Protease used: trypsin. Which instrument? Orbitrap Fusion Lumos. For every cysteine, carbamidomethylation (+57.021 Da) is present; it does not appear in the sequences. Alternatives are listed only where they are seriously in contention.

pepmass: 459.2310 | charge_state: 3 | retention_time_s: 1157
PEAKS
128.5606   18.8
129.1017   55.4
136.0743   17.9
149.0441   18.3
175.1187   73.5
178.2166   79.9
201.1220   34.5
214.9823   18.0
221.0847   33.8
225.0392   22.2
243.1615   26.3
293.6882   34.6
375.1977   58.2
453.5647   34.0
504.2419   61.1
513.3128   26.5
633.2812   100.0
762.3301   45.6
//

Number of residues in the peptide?
It contains 11 residues.

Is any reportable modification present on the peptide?
No modifications to list.

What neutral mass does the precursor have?
1374.671 Da = 3 × (m/z − 1.00728).

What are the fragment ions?
y1 +R at 175.12, y3 +AE at 375.20, y4 +E at 504.24, y5 +E at 633.28, y6 +E at 762.33, b4 at 513.31, int VT at 201.12

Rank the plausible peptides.
- RKEVTEEEAER [0.99]

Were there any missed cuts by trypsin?
After R1 and K2; 2 in total.